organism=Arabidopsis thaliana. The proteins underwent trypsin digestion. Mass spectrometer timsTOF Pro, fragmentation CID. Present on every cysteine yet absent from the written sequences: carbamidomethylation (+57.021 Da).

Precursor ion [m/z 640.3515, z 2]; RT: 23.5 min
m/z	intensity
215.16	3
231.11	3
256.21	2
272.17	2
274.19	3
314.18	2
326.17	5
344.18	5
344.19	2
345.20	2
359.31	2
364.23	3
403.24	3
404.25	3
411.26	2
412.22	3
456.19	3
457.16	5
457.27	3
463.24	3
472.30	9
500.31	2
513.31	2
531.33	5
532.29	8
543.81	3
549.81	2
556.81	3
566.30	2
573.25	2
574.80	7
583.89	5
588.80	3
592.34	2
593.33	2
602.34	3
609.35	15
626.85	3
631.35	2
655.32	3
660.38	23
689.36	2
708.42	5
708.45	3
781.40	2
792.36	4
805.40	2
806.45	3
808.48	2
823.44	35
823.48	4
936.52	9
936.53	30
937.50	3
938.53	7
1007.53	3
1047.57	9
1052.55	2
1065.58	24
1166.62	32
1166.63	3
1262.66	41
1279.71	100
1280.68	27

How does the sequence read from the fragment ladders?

The precursor m/z of 640.3515 at charge 2+ translates to a neutral mass of 1278.688 Da.

From a start of water plus a proton (19.018), the y ions read from the C-terminal end:
y2 274.19: +255.17 = a mass that would fit R + V
y3 403.24: +129.05 = E
y4 531.33: +128.09 = K
y5 660.38: +129.05 = E
y6 823.44: +163.06 = Y
y7 936.52: +113.08 = L/I
y8 1065.58: +129.06 = E
y9 1166.62: +101.04 = T
Taking the last y ion from MH+ leaves 113.08 = L/I

b ladder, starting at 1.007 for a proton, read from the N-terminus:
b? 344.18: +343.17 = a gap that this step does not resolve
b? 457.27: +113.09 = L/I

Combined: LTELYEKE{255.17}. These steps give only the mass of each gap. L = Leu or Ile.

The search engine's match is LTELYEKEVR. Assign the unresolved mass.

255.17 = VR (calculated 255.170)
Whole peptide: calculated 1278.682 Da, measured 1278.688.

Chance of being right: 0.99
Peak assignments: y2 at 274.19, b3-H2O at 326.17, b3 at 344.18, y3 at 403.24, y6^2+ at 412.22, b4 at 457.27, y4 at 531.33, y9-H2O^2+ at 574.80, precursor-H2O^2+ at 631.35, y5 at 660.38, y6 at 823.44, y7 at 936.52, y8-H2O at 1047.57, y8 at 1065.58, y9 at 1166.62, precursor at 1279.71